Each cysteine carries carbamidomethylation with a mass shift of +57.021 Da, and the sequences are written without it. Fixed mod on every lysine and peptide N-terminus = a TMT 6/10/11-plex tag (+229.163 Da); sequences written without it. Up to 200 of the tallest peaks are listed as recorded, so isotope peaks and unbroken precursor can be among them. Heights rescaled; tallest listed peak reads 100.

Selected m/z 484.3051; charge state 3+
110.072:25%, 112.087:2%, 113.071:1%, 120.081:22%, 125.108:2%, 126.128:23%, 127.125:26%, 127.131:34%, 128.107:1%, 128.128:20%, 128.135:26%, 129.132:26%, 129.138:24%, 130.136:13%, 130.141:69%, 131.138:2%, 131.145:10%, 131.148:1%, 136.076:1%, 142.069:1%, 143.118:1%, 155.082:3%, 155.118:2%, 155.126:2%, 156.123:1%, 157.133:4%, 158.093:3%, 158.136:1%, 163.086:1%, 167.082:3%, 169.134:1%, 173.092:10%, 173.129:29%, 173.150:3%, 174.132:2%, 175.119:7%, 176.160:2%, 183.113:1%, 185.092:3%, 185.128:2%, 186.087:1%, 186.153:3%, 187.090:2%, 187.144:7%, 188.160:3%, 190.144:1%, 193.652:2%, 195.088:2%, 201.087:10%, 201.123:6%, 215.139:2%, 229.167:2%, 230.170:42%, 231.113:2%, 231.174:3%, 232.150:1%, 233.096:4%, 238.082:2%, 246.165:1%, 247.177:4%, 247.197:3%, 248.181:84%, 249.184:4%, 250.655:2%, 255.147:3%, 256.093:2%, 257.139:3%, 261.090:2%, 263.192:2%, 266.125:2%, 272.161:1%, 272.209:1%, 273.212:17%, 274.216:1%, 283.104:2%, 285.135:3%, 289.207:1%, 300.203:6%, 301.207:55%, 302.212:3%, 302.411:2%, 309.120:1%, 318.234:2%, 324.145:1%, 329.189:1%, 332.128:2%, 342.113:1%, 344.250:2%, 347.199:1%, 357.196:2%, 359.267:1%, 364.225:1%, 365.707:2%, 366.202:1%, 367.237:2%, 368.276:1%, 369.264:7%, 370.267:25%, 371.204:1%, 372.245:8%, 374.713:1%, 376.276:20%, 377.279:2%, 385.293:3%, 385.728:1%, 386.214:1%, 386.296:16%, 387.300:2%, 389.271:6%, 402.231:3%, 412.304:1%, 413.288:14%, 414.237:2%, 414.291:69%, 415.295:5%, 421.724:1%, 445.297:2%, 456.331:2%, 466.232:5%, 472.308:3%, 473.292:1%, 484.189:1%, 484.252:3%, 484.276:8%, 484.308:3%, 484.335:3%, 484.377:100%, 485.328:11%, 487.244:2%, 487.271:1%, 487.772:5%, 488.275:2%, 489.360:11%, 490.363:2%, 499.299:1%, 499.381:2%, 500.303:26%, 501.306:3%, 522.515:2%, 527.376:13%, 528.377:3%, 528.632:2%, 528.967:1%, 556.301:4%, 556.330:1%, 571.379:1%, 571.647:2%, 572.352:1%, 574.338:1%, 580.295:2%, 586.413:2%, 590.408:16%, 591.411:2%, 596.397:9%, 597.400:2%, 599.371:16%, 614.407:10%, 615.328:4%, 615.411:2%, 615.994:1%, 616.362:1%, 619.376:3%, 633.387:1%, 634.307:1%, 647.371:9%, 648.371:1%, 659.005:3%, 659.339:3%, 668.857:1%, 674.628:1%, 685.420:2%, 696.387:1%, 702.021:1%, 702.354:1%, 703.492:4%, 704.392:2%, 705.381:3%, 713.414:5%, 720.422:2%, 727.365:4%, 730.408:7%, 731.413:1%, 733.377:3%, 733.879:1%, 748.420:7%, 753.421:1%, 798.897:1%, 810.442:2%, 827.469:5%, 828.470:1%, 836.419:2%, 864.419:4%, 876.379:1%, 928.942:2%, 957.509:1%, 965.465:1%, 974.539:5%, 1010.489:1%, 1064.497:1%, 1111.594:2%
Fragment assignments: 376.276 is y(1), 489.360 is y(2), 590.408 is y(3), 703.492 is y(4), 301.207 is b(1), 372.245 is b(2), 500.303 is b(3), 647.371 is b(4), 748.420 is b(5), 730.408 is b(5)-H2O, 273.212 is a(1), 344.250 is a(2), 472.308 is a(3), 619.376 is a(4), 720.422 is a(5), 484.308 is prec^3, 120.081 is imm(F), 230.170 is cleaved tag, 126.128 is reporter, 127.125 is reporter, 127.131 is reporter, 128.128 is reporter, 128.135 is reporter, 129.132 is reporter, 129.138 is reporter, 130.136 is reporter, 130.141 is reporter, 131.138 is reporter, 131.145 is reporter, 131.148 is reporter, 231.174 is cleaved tag 13C, 274.216 is a(1) 13C, 302.212 is b(1) 13C, 377.279 is y(1) 13C, 490.363 is y(2) 13C, 501.306 is b(3) 13C, 591.411 is y(3) 13C, 648.371 is b(4) 13C, 731.413 is b(5)-H2O 13C
Peptide: AAQFTITLK (prob. 0.99)
Modified residues: only the fixed ones; Formula: C62[13C]8H117N13[15N]2O17; Calculated monoisotopic mass: 1449.8961 Da; Intensity explained: 42%; Backbone bonds with an ion: 8 of 8; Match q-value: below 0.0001; Order not fixed by the main ion series: none

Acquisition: organism=Synechococcus elongatus PCC 7942 = FACHB-805. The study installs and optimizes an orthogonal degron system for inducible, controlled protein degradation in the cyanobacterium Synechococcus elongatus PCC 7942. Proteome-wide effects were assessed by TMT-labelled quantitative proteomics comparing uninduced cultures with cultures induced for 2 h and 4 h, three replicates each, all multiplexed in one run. Sample conditions: strain: PCC 7942; method: TMT labelling, nanoLC-MS/MS Q Exactive HF-X, HCD DDA; mixed conditions: uninduced, 2 h induced, 4 h induced degron system (3 replicates each). Digestion enzyme: trypsin.